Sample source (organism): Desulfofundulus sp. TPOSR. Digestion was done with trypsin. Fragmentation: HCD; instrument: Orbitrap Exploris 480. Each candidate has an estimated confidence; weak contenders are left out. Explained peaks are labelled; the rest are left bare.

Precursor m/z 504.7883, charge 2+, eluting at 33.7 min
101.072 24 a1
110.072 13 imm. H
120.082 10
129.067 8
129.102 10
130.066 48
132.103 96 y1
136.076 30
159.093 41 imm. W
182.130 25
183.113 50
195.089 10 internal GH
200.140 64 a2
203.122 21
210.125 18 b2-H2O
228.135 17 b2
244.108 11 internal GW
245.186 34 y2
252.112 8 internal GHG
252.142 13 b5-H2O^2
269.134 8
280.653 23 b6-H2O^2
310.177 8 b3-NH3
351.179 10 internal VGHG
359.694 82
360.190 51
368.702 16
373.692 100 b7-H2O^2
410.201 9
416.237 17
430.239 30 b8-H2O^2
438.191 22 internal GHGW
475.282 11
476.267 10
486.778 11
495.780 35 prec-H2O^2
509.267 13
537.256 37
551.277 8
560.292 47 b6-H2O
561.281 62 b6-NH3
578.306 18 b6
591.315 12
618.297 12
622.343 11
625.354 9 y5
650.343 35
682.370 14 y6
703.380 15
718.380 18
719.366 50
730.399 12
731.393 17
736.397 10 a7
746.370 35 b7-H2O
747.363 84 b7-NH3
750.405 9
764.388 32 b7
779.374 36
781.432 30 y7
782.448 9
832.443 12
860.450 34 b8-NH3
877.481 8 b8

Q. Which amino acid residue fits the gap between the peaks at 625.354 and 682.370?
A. Observed 57.016, residue mass 57.021, matched to glycine (G).

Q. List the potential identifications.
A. QVVGHGWLL 99%

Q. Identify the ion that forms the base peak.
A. The peak at m/z 373.692 is the ion b7-H2O^2, which here means the first 7 residues (QVVGHGW), charge 2+ after loss of water.

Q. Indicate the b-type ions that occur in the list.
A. b2, b6, b7 and b8.

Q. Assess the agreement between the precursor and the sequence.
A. Against the calculated m/z of 504.7849, the error is +6.7 ppm.

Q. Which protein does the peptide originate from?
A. Methionine--tRNA ligase (metG, A0A6N7IUB2, Desulfofundulus thermobenzoicus), residues 283 to 291; the same sequence is also encoded elsewhere (other genes: 1).